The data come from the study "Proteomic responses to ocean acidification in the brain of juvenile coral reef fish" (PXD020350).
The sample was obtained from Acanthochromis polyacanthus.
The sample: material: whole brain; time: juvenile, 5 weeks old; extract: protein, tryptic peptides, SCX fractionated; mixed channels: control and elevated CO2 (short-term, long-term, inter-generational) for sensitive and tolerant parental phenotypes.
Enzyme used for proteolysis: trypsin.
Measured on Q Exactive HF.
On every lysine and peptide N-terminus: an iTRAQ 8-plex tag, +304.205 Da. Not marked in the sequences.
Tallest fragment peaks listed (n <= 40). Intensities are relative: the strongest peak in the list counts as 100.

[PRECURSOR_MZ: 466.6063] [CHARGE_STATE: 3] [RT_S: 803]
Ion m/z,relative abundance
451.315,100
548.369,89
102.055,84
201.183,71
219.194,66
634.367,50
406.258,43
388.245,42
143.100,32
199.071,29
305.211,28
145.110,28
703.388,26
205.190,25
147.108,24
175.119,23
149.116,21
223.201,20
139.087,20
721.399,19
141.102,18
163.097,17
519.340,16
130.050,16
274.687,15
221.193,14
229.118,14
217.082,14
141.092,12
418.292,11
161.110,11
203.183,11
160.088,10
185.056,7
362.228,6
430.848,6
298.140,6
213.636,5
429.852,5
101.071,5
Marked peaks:
m/z 451.32: y1+ +K
m/z 548.37: y2+ +P
m/z 274.69: y2++
m/z 406.26: b1+ +T
m/z 519.34: b2+ +L
m/z 634.37: b3+ +D
m/z 721.40: b4+ +S
m/z 703.39: b4-H2O+
m/z 102.06: imm(E)
m/z 305.21: tag ion
Peptide call: TLDSEPK
Confidence: 0.99
Other contenders: -
Precursor mass error: -3.7 ppm | Share of listed intensity explained: 44% | Bonds covered: 6 of 6 | Residues whose order the peaks leave open: none